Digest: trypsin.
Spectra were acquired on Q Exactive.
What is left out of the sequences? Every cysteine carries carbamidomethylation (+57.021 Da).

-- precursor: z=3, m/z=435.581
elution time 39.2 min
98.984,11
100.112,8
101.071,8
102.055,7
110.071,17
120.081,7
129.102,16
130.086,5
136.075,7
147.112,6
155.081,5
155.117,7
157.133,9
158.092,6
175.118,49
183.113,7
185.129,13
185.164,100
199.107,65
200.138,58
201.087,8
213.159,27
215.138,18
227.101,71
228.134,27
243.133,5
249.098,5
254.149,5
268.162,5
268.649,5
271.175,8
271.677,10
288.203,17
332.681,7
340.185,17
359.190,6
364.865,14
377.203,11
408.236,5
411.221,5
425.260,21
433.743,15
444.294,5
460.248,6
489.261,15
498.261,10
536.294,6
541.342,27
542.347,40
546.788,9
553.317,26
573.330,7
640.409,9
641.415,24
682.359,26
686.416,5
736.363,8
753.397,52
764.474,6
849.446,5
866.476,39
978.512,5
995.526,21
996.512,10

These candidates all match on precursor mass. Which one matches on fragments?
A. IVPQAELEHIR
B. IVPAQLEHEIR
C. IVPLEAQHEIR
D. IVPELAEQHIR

D, namely IVPELAEQHIR.

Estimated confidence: 0.99
Explained peaks: 185.164 a2, 227.101 internal-PE, 199.107 internal-PE-CO, 753.397 y6, 175.118 y1, 866.476 y7, 213.159 b2, 553.317 y4, 682.359 y5, 995.526 y8, 425.260 y3, 215.138 internal-EL-CO, 288.203 y2, 340.185 internal-PEL, 110.071 H immonium, 489.261 y8-H2O^2, 433.743 y7^2, 364.865 y9^3, 185.129 internal-LA, 377.203 y6^2, 498.261 y8^2, 546.788 y9^2, 157.133 internal-LA-CO, 271.175 y2-NH3, 736.363 y6-NH3, 101.071 Q immonium, 201.087 internal-AE, 102.055 E immonium, 332.681 y5-H2O^2, 158.092 y1-NH3, 536.294 y4-NH3, 411.221 internal-PELA, 268.649 y4-NH3^2, 243.133 internal-EL, 849.446 y7-NH3, 408.236 y3-NH3